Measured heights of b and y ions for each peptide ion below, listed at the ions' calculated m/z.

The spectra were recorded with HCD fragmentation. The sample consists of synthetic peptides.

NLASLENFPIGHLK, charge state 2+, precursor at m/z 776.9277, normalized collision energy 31
147.113  0.68 (y1); 228.134  1.00 (b2); 260.197  0.13 (y2); 299.171  0.58 (b3); 386.203  0.10 (b4)
397.256  0.13 (y3); 454.277  0.17 (y4); 499.287  0.17 (b5); 628.330  0.09 (b6); 663.364  0.14 (y12^2+)
664.414  0.63 (y6); 742.373  0.90 (b7); 811.482  0.20 (y7); 889.441  0.14 (b8); 925.525  0.28 (y8)
1054.568  0.35 (y9); 1167.652  0.19 (y10); 1254.684  0.46 (y11); 1325.721  0.38 (y12)

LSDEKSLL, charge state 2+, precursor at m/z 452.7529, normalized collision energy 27
132.102  0.31 (y1); 201.123  0.52 (b2); 245.186  0.03 (y2); 287.148  0.01 (b5^2+); 316.150  0.03 (b3)
330.664  0.01 (b6^2+); 332.218  0.01 (y3); 352.695  0.01 (y6^2+); 387.206  0.02 (b7^2+); 396.211  0.02 (y7^2+)
445.193  0.04 (b4); 460.313  0.13 (y4); 573.288  0.19 (b5); 589.356  0.20 (y5); 660.320  0.30 (b6)
704.383  0.68 (y6); 773.404  0.25 (b7); 791.415  1.00 (y7)

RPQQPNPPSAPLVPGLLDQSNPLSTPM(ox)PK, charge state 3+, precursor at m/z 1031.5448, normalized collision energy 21
244.166  0.06 (y2); 254.161  0.02 (b2); 488.254  0.18 (y4); 510.278  0.02 (b4); 537.278  0.07 (b10^2+)
585.804  0.07 (b11^2+); 589.301  0.14 (y5); 642.346  0.34 (b12^2+); 665.819  0.01 (y12^2+); 676.333  0.06 (y6)
691.881  0.84 (b13^2+); 721.374  0.10 (b6); 722.361  0.04 (y13^2+); 740.407  0.03 (b14^2+); 768.918  0.05 (b15^2+)
778.903  0.02 (y14^2+); 825.460  0.15 (b16^2+); 855.940  1.00 (y16^2+); 882.002  0.16 (b17^2+); 886.470  0.20 (y8)
905.474  0.06 (y17^2+); 939.515  0.04 (b18^2+); 1000.513  0.12 (y9); 1002.512  0.04 (b9); 1003.545  0.10 (b19^2+)
1010.543  0.13 (y19^2+); 1046.061  0.01 (y20^2+); 1047.061  0.11 (b20^2+); 1073.549  0.17 (b10); 1087.545  0.10 (y10)
1104.082  0.13 (b21^2+); 1186.630  0.05 (y23^2+); 1209.150  0.08 (b23^2+); 1215.604  0.07 (y11); 1243.652  0.05 (y24^2+)
1252.666  0.10 (b24^2+); 1283.686  0.04 (b12); 1303.190  0.05 (b25^2+); 1330.631  0.14 (y12); 1382.754  0.50 (b13)
1425.234  0.03 (b27^2+); 1443.715  0.07 (y13); 1613.820  0.02 (y15); 1710.873  0.29 (y16)

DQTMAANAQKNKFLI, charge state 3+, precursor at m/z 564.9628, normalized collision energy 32
132.102  0.28 (y1); 244.093  1.00 (b2); 245.186  0.29 (y2); 345.140  0.18 (b3); 381.747  0.01 (y6^2+)
392.254  0.03 (y3); 481.295  0.04 (y8^2+); 520.349  0.04 (y4); 538.317  0.10 (y9^2+); 573.835  0.23 (y10^2+)
609.354  0.45 (y11^2+); 634.392  0.07 (y5); 674.874  0.22 (y12^2+); 725.398  0.30 (y13^2+); 762.487  0.09 (y6)
890.546  0.04 (y7); 961.583  0.04 (y8); 1075.626  0.04 (y9); 1146.663  0.02 (y10); 1217.700  0.02 (y11)

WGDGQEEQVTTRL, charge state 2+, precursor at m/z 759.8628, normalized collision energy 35
244.108  0.17 (b2); 288.203  0.17 (y2); 359.135  0.13 (b3); 389.251  0.32 (y3); 416.156  0.25 (b4)
490.298  1.00 (y4); 544.215  0.06 (b5); 589.367  0.62 (y5); 673.258  0.02 (b6); 694.315  0.01 (b12^2+)
717.425  0.81 (y6); 802.300  0.02 (b7); 846.468  0.87 (y7); 930.359  0.01 (b8); 975.511  0.83 (y8)
1103.569  0.19 (y9); 1160.591  0.53 (y10); 1275.618  0.28 (y11); 1332.639  0.64 (y12); 1387.624  0.04 (b12)

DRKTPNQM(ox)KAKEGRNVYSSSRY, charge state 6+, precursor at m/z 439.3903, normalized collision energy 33
182.081  0.06 (y1); 200.619  0.01 (b3^2+); 213.111  0.03 (y3^2+); 251.143  0.18 (b4^2+); 256.627  0.07 (y4^2+)
272.135  0.05 (b2); 299.669  0.04 (b5^2+); 300.143  0.02 (y5^2+); 338.182  0.20 (y2); 356.690  0.08 (b6^2+)
372.526  0.01 (b9^3+); 396.205  0.05 (b10^3+); 425.214  1.00 (y3); 438.903  0.07 (b11^3+); 481.917  0.03 (b12^3+)
494.237  0.09 (b8^2+); 501.278  0.09 (b4); 506.255  0.01 (y13^3+); 512.246  0.68 (y4); 552.958  0.02 (b14^3+)
558.285  0.04 (b9^2+); 590.972  0.12 (b15^3+); 593.803  0.01 (b10^2+); 599.278  0.40 (y5); 623.995  0.12 (b16^3+)
659.313  0.01 (y11^2+); 678.350  0.03 (b17^3+); 712.374  0.01 (b6)

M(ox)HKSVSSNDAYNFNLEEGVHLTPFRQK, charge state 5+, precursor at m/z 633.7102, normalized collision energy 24
147.113  0.03 (y1); 343.668  0.03 (b6^2+); 444.206  0.14 (b8^2+); 480.925  0.03 (y12^3+); 500.229  0.06 (b4)
501.719  0.20 (b9^2+); 513.796  0.12 (y8^2+); 518.619  0.10 (y13^3+); 537.238  0.50 (b10^2+); 537.900  0.03 (b14^3+)
563.330  0.03 (y9^2+); 575.595  0.05 (b15^3+); 591.841  0.20 (y10^2+); 599.297  0.03 (b5); 618.769  0.40 (b11^2+)
656.362  0.59 (y11^2+); 675.394  0.14 (y5); 675.791  0.95 (b12^2+); 686.329  0.03 (b6); 720.883  1.00 (y12^2+)
749.325  0.23 (b13^2+); 776.441  0.06 (y6); 777.425  0.78 (y13^2+); 806.346  0.32 (b14^2+); 834.447  0.59 (y14^2+)
862.888  0.03 (b15^2+); 889.525  0.04 (y7); 907.981  0.11 (y15^2+); 965.003  0.06 (y16^2+); 1026.584  0.05 (y8)
1073.468  0.03 (b10)

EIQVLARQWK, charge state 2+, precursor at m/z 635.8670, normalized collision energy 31
147.113  0.17 (y1); 243.134  0.14 (b2); 333.192  0.14 (y2); 371.193  0.52 (b3); 401.240  0.05 (y6^2+)
450.774  0.04 (y7^2+); 461.251  0.04 (y3); 470.261  0.19 (b4); 514.804  0.53 (y8^2+); 571.346  0.18 (y9^2+)
583.345  0.02 (b5); 617.352  0.19 (y4); 688.389  0.65 (y5); 801.473  1.00 (y6); 810.483  0.07 (b7)
900.541  0.81 (y7); 938.542  0.21 (b8); 1028.600  0.66 (y8); 1124.621  0.14 (b9)

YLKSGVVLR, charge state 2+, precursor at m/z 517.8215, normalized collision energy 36
175.119  0.19 (y1); 277.155  0.03 (b2); 288.203  0.04 (y2); 379.748  0.19 (y7^2+); 387.271  0.03 (y3)
436.290  0.04 (y8^2+); 486.340  0.02 (y4); 492.282  0.01 (b4); 543.361  0.25 (y5); 630.393  1.00 (y6)
758.488  0.62 (y7); 871.572  0.06 (y8)

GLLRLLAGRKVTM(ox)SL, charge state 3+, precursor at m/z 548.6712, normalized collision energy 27
132.102  0.44 (y1); 171.113  0.10 (b2); 219.134  0.64 (y2); 333.737  0.05 (b6^2+); 366.169  0.08 (y3)
440.298  0.08 (b4); 454.255  0.04 (y8^2+); 467.217  0.11 (y4); 475.817  0.07 (b9^2+); 539.864  0.18 (b10^2+)
546.316  0.04 (y10^2+); 553.382  0.07 (b5); 589.398  0.49 (b11^2+); 639.922  0.27 (b12^2+); 666.466  0.07 (b6)
713.440  1.00 (b13^2+); 737.450  0.06 (y13^2+); 756.956  0.30 (b14^2+)

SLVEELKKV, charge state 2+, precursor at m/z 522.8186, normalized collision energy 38
118.086  0.04 (y1); 201.123  1.00 (b2); 246.181  0.32 (y2); 300.192  0.08 (b3); 373.226  0.03 (y6^2+)
374.276  0.28 (y3); 422.761  0.07 (y7^2+); 429.234  0.03 (b4); 479.303  0.02 (y8^2+); 487.360  0.12 (y4)
558.277  0.02 (b5); 616.403  0.13 (y5); 745.445  0.33 (y6); 844.514  0.24 (y7)